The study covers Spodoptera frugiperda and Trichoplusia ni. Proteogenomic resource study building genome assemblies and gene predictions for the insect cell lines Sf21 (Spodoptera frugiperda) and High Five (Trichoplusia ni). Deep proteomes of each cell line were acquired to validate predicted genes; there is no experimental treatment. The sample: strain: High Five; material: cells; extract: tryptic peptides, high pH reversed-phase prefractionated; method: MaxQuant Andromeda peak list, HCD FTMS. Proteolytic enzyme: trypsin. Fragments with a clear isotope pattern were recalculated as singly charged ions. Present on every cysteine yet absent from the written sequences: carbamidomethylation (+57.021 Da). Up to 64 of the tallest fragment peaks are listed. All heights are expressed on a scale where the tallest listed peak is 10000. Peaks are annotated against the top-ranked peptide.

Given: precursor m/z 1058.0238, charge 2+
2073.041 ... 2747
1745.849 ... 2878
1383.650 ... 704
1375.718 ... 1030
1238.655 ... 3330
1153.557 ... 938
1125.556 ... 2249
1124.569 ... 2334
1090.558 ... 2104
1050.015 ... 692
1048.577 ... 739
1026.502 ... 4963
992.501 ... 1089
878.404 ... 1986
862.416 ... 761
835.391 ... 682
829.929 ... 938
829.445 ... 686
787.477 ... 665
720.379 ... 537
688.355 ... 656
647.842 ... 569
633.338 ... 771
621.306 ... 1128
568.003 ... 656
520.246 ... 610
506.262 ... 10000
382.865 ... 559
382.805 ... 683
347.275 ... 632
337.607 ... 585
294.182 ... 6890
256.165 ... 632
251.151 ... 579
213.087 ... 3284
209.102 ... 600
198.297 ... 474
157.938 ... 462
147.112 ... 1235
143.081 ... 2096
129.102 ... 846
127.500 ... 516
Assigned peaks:
| m/z | ion |
|---|---|
| 129.102 | y1-H2O+ |
| 143.081 | b1+ |
| 147.112 | y1+ |
| 209.102 | int AH |
| 213.087 | int PD |
| 251.151 | int HL |
| 256.165 | b2+ |
| 294.182 | y2+ |
| 506.262 | y4+ |
| 633.338 | int PDAHLV |
| 862.416 | y7+ |
| 878.404 | b8+ |
| 1090.558 | b10+ |
| 1124.569 | y9+ |
Sequence: [Carbamyl]-VLDSPDAHLVYELNPDFK [0.85]; or anything else [0.15]
PTMs: carbamylation on the N-terminus | Elemental formula: C96H143N23O31 | Monoisotopic mass: 2114.0320 Da | Precursor error: +0.5 ppm | Taxon: Trichoplusia ni | Observed mass: 2114.033 Da